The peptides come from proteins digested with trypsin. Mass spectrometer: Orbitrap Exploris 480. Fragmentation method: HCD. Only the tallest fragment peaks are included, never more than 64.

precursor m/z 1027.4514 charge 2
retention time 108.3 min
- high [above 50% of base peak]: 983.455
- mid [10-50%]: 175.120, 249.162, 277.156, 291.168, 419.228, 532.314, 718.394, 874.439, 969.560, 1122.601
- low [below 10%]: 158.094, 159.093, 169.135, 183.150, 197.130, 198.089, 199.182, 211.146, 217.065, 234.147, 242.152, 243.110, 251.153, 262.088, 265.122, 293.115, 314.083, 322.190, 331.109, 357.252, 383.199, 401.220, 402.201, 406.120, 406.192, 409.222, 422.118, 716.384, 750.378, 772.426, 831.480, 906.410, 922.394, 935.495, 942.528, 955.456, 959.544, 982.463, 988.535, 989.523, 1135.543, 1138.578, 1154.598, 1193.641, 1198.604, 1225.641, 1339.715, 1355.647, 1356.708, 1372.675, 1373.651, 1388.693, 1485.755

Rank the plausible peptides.
M(+15.99)NC(+57.02)M(+15.99)EYAYQLWLQGSK
Reliability: 99%
Other contenders: n/a

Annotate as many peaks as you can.
159.093 is immonium W, 198.089 is b2-CH4SO, 234.147 is y2, 262.088 is b2, 291.168 is y3, 401.220 is y4-H2O, 402.201 is y4-NH3, 419.228 is y4, 422.118 is b3, 532.314 is y5, 718.394 is y6, 831.480 is y7, 959.544 is y8, 1122.601 is y9, 1193.641 is y10, 1356.708 is y11, 1485.755 is y12

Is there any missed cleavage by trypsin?
No site was missed.

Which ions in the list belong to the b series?
b2 and b3.

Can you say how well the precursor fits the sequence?
The calculated value is m/z 1027.4445, and the resulting error is +6.8 ppm.

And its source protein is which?
Low molecular mass lipoprotein 3 (LP3, Q00802), residues 72 to 87; the same sequence is also encoded elsewhere (other genes: 8).